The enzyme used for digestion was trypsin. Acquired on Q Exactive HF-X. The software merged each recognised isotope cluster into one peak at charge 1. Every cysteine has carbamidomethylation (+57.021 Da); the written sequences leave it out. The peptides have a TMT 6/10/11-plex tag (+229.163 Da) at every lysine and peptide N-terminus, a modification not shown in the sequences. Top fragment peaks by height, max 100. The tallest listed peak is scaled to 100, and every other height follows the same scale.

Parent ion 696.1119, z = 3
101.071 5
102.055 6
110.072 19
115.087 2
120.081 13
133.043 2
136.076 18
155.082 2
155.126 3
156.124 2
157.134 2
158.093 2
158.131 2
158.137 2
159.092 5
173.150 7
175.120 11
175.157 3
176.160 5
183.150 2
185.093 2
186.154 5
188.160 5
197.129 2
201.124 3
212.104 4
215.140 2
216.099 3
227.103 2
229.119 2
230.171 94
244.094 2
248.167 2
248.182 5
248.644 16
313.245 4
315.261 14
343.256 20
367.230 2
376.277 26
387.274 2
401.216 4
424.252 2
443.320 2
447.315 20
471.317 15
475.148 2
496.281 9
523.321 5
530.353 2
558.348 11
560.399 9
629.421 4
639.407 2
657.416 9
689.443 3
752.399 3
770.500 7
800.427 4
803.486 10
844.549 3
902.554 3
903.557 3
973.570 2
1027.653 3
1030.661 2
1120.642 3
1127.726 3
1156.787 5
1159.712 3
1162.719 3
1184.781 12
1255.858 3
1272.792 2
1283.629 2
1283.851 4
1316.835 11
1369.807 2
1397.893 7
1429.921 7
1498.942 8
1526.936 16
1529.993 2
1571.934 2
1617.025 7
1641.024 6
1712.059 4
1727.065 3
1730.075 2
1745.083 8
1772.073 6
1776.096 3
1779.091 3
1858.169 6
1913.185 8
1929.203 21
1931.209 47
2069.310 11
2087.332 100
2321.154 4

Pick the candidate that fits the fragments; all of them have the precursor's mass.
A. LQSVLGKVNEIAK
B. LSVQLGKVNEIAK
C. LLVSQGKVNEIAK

A, that is, LQSVLGKVNEIAK. Matches (b and y ions) = 17 for A, 15 for B and 13 for C.

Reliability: 99%
Peak annotations: 101.071 imm Q, 102.055 imm E, 230.171 intact tag, 315.261 a1, 343.256 b1, 376.277 y1, 443.320 a2, 447.315 y2, 471.317 b2, 530.353 a3, 558.348 b3, 560.399 y3, 629.421 a4, 639.407 b4-H2O, 657.416 b4, 689.443 y4, 770.500 b5, 803.486 y5, 902.554 y6, 1156.787 a7, 1184.781 b7, 1255.858 a8, 1283.851 b8, 1316.835 y8, 1397.893 b9, 1429.921 y9, 1498.942 a10, 1526.936 b10, 1727.065 y12-NH3